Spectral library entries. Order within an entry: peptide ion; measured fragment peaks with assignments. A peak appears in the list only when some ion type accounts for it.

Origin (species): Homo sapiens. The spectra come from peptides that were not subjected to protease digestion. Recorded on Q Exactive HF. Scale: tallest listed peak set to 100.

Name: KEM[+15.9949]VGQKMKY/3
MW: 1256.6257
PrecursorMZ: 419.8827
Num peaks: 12
102.056 9 imm E
104.053 6 imm M
136.076 100 imm Y
182.081 25 y_1+
240.134 18 b_2-H2O+
241.119 5 b_2-NH3+
310.176 19 y_2+
405.179 6 b_3+
414.210 9 prec-NH3+++
441.218 7 y_3+
465.727 6 b_8-H2O++
754.389 12 y_6+
Certainty: firm, 99%

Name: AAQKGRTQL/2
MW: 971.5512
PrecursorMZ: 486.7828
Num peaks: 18
84.045 5 imm Q-NH3
84.082 5 imm K-NH3
86.097 4 imm L/I
101.072 19 imm Q
115.087 10 a_2+
143.082 11 b_2+
271.140 3 b_3+
406.742 12 y_7-H2O++
407.236 17 y_7-NH3++
574.332 35 y_5+
685.403 2 y_6-NH3+
702.427 33 y_6+
813.459 2 y_7-NH3+
824.437 2 b_8-NH3+
830.486 14 y_7+
841.465 8 b_8+
901.523 19 y_8+
972.560 100 prec+
Certainty: firm, 99%